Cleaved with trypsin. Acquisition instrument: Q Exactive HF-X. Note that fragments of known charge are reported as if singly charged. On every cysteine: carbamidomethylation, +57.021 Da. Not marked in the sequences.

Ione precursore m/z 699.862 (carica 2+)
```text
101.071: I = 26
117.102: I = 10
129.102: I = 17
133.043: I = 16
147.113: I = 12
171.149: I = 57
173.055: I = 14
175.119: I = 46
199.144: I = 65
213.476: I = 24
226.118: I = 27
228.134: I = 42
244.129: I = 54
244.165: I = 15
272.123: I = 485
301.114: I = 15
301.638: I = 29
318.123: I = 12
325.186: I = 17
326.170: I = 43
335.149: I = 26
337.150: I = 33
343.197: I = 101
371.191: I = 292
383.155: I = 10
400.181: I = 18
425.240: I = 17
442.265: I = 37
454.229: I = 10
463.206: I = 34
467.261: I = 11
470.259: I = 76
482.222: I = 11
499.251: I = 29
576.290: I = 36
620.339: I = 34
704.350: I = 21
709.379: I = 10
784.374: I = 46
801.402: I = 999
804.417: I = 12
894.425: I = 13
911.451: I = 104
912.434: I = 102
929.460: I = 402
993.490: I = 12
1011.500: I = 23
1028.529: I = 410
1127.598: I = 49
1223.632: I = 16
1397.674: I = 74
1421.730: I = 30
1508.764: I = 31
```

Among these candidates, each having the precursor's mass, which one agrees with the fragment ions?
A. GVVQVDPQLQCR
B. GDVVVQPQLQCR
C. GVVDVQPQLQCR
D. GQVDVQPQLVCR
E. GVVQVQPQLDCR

Best fit: B

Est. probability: 0.99
Peak identities:
- 175.119: y1
- 335.149: y2
- 463.206: y3
- 576.290: y4
- 704.350: y5
- 801.402: y6
- 929.460: y7
- 1028.529: y8
- 1127.598: y9
- 173.055: b2
- 272.123: b3
- 371.191: b4
- 470.259: b5
- 318.123: y2-NH3
- 784.374: y6-NH3
- 912.434: y7-NH3
- 1011.500: y8-NH3
- 244.129: a3
- 343.197: a4
- 442.265: a5
- 171.149: internal VV-CO
- 199.144: internal VV
- 226.118: internal QP
- 228.134: internal VQ
- 325.186: internal VQP
- 467.261: internal QPQL
- 101.071: imm. Q
- 133.043: imm. C(cam)